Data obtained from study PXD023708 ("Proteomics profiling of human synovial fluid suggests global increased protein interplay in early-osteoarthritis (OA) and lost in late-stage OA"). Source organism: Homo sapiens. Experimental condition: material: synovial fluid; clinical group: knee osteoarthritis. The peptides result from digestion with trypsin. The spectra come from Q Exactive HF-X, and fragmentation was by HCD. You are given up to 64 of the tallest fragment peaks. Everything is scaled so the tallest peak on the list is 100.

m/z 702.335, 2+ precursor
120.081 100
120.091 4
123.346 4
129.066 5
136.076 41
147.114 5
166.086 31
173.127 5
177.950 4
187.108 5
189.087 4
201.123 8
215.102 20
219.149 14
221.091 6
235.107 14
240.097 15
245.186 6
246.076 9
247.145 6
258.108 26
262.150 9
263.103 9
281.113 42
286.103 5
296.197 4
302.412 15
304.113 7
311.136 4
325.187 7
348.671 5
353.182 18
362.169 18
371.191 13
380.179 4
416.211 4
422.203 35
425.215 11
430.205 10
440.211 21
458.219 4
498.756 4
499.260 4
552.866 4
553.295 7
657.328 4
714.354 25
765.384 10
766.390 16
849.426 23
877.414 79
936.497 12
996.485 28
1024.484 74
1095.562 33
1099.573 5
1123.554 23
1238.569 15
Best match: VRGGEGTGYFVDF
Confidence: 99%
Calculated mass: 1402.6517 Da
From protein: Histidine-rich glycoprotein (HRG, P04196)
Position in protein: 186-198
Precursor neutral mass: 1402.655 Da
Specificity: one end was not made by the enzyme
Order not fixed by the main ion series: V1-E5, G6-T7
Peaks accounted for:
imm(F)	120.081
imm(Y)	136.076
y1	166.086
internal-VD-CO	187.108
internal-VD	215.102
internal-FV-CO	219.149
internal-GY	221.091
internal-FV	247.145
y2-H2O	263.103
y2	281.113
internal-YF	311.136
b8-H2O++	348.671
y3-H2O	362.169
y3	380.179
b9-H2O++	430.205
b5	499.260
b7	657.328
b8	714.354
a9	849.426
b9	877.414
a10	996.485
b10	1024.484
a11	1095.562
b11	1123.554
b12	1238.569